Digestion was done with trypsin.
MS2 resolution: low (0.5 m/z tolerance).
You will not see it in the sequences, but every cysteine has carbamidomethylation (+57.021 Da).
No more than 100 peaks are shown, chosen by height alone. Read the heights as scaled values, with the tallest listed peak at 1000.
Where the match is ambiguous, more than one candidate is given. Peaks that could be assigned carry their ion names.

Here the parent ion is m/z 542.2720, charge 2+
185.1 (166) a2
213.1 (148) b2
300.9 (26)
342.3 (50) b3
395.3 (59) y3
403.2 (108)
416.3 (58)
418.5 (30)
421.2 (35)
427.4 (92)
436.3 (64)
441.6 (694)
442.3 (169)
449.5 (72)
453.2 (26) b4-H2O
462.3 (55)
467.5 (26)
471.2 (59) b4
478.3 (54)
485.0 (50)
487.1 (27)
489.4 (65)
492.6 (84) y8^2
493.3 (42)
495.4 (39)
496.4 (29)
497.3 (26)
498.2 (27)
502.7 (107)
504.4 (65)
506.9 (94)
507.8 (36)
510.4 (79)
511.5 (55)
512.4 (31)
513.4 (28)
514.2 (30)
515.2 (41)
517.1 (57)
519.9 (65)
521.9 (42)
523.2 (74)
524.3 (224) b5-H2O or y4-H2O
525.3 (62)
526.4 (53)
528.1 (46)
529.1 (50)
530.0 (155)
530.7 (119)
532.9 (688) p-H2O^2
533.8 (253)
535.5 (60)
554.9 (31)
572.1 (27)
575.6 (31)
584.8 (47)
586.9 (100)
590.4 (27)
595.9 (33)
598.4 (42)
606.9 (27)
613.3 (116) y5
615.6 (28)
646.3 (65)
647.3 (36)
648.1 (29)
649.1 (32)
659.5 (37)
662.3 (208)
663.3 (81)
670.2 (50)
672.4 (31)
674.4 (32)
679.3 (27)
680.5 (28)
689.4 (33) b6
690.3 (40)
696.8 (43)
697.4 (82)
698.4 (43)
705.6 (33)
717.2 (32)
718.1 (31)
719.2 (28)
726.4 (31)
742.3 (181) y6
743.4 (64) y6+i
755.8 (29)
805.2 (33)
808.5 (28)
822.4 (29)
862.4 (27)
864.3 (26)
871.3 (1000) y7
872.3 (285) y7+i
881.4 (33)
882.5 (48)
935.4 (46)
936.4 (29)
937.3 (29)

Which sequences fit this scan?
VIEEAM[Oxidation]TFK (99%)

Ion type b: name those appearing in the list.
b2, b3, b4 and b6.

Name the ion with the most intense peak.
The ion y7 gives the peak at m/z 871.3; it corresponds to the last 7 residues (EEAMTFK), charge 1+.

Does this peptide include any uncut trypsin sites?
None present.